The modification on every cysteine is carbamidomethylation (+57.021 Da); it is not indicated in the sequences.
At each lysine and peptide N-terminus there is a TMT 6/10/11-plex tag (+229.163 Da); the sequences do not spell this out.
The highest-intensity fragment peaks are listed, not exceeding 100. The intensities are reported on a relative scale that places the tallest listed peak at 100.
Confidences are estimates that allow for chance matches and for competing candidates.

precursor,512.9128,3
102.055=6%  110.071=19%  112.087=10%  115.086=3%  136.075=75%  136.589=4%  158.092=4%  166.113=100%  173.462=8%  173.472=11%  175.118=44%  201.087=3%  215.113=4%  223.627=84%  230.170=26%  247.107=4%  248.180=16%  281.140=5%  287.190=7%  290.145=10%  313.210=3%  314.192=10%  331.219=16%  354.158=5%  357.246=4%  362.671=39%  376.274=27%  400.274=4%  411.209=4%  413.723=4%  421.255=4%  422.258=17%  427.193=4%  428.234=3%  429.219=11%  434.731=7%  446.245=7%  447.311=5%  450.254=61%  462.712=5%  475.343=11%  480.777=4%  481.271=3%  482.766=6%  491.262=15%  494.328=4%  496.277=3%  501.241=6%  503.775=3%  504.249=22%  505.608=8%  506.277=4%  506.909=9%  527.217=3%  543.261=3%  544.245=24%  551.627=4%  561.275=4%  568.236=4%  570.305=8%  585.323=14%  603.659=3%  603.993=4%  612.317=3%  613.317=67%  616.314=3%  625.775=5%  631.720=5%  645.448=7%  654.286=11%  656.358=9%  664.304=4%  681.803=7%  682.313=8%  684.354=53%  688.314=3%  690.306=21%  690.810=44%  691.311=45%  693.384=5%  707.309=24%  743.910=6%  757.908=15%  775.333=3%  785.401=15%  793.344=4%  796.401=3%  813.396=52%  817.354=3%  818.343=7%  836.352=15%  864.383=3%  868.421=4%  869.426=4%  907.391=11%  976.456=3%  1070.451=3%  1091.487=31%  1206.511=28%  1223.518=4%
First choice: GYYAEYDDRR
Match probability: 99%
PTMs: only the fixed ones
Formula: C65[13C]4H98N17[15N]O22
Cleavages seen: 9 of 9
Source protein: DUF3824 domain-containing protein (CTHT_0009960, G0S0G7)
Position in protein: 85-94
Precursor neutral mass: 1535.717 Da
Order not fixed by the main ion series: none
Annotation: 175.12 y1; 331.22 y2; 166.11 y2++; 446.25 y3; 223.63 y3++; 561.28 y4; 281.14 y4++; 362.67 y5++; 427.19 y6++; 462.71 y7++; 544.25 y8++; 625.78 y9++; 287.19 b1; 450.25 b2; 613.32 b3; 684.35 b4; 813.40 b5; 976.46 b6; 1091.49 b7; 1206.51 b8; 681.80 b9++; 158.09 y1-NH3; 313.21 y2-H2O; 314.19 y2-NH3; 428.23 y3-H2O; 429.22 y3-NH3; 215.11 y3-NH3++; 543.26 y4-H2O; 707.31 y5-NH3; 354.16 y5-NH3++; 836.35 y6-NH3; 907.39 y7-NH3; 1070.45 y8-NH3; 422.26 a2; 585.32 a3; 656.36 a4; 785.40 a5; 506.91 parent-H2O+++; 201.09 AE internal; 102.06 imm E; 112.09 imm R-NH3; 136.08 imm Y; 230.17 intact tag

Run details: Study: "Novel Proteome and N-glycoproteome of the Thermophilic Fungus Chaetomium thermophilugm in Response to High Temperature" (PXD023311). organism=Thermochaetoides thermophila. Sample details: strain: CGMCC 3.17990; material: mycelium; medium: CCM medium; time: 3 days growth; temperature: 30, 50 and 55 °C mixed in one TMT set; fraction: 6. Digestion of the proteins employed trypsin. Run on Q Exactive Plus, fragmented with HCD.